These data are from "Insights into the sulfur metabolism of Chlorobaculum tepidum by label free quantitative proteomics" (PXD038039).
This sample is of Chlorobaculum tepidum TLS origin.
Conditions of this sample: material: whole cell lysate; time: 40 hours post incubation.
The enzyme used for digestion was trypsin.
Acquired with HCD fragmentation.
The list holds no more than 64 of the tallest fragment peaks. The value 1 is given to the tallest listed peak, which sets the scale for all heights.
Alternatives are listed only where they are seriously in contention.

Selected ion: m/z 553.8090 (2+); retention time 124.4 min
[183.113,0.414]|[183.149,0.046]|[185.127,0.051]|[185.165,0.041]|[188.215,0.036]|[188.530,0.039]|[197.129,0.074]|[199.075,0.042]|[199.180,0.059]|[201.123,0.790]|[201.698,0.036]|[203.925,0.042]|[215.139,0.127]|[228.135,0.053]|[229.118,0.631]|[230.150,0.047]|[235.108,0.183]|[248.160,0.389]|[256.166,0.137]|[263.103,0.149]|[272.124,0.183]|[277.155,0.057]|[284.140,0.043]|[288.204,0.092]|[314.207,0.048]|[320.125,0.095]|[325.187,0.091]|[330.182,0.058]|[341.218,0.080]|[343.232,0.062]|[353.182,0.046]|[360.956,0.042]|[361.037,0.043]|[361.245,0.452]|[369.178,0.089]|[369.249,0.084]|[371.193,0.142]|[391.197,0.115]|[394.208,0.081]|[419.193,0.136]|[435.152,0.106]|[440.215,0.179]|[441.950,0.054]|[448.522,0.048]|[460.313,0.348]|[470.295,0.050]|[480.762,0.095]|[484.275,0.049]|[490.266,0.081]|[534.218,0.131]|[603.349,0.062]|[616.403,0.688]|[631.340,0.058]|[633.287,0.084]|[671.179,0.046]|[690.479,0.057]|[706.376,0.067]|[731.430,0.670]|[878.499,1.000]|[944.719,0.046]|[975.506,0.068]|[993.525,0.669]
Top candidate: LDFDGVVLTK
Match confidence: almost certain
Modified residues: none; Formula: C51H83N11O16; Monoisotopic mass: 1105.6019 Da; Mass error: +1.4 ppm; Protein match: Signal recognition particle protein (ffh, Q8KD87); Order taken from the database: G5-V6, T9-K10
Interpreted peaks:
878.50 → y8
201.12 → a2
616.40 → y6
731.43 → y7
993.53 → y9
229.12 → b2
361.25 → y3
248.16 → y2
460.31 → y4
272.12 → DGV internal
235.11 → DF-CO internal
263.10 → DF internal
371.19 → DGVV internal
256.17 → GVV internal
419.19 → FDGV internal
215.14 → LT internal
435.15 → DFDG internal
320.13 → FDG internal
369.25 → GVVL internal
197.13 → LT-H2O internal
975.51 → y9-H2O
343.23 → y3-H2O
314.21 → VLT internal
230.15 → y2-H2O